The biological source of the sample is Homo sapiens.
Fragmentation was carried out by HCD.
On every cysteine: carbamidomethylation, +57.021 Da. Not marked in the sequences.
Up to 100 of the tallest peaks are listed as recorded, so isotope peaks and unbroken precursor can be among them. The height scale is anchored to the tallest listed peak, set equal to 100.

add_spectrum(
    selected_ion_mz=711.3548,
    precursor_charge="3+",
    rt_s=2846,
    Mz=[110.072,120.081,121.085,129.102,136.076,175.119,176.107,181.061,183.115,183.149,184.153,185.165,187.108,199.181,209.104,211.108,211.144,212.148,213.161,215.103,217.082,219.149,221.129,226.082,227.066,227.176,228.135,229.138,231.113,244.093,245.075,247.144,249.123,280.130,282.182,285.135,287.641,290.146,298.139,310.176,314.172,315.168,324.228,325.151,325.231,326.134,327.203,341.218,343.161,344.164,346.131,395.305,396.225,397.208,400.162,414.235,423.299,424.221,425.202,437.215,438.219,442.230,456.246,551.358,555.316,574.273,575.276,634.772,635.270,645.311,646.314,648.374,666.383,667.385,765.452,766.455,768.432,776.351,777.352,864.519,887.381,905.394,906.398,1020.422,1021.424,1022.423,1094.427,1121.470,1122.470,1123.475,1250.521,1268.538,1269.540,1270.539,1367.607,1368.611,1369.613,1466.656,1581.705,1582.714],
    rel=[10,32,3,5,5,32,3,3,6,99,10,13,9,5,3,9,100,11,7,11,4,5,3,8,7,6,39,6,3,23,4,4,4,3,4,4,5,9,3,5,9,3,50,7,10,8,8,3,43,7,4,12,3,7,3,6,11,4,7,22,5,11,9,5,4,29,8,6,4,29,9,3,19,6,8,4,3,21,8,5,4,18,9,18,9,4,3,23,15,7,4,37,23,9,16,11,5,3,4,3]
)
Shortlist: {"PLLVQDVVFTDEMAHFDR": 0.99}
Theoretical neutral mass: 2131.0408 Da
Precursor mass error: +0.8 ppm
Intensity explained: 89%
Protein: Catalase (CAT, P04040)
Protein's organism: Homo sapiens
Labelled peaks:
y1	175.119
y2	290.146
y3	437.215
y4	574.273
y4^2	287.641
y5	645.311
y6	776.351
y7	905.394
y8	1020.422
y9	1121.470
y10	1268.538
y10^2	634.772
y11	1367.607
y13	1581.705
b2	211.144
b3	324.228
b4	423.299
b5	551.358
b6	666.383
b7	765.452
b8	864.519
y7-18	887.381
y10-18	1250.521
b6-18	648.374
a2	183.149
a4	395.305
int LV-28	185.165
int DV-28	187.108
int LL-28	199.181
int AH	209.104
int LV	213.161
int DV	215.103
int TD	217.082
int VF-28	219.149
int FT-28	221.129
int DE-18	227.066
int LL	227.176
int VQ	228.135
int FT-18	231.113
int QD	244.093
int DE	245.075
int VF	247.144
int FT	249.123
int HF	285.135
int DVV	314.172
int LVQ	341.218
int VQD	343.161
int HFD	400.162
int VQDV	442.230
int LVQD	456.246
immonium H	110.072
immonium F	120.081
immonium F 13C	121.085
a2 13C	184.153
b2 13C	212.148
int VQ 13C	229.138
b3 13C	325.231
int VQD 13C	344.164
y3 13C	438.219
y4 13C	575.276
y10^2 13C	635.270
y5 13C	646.314
b6 13C	667.385
b7 13C	766.455
y6 13C	777.352
y7 13C	906.398
y8 13C	1021.424
y8 13C2	1022.423
y9 13C	1122.470
y9 13C2	1123.475
y10 13C	1269.540
y10 13C2	1270.539
y11 13C	1368.611
y11 13C2	1369.613
y13 13C	1582.714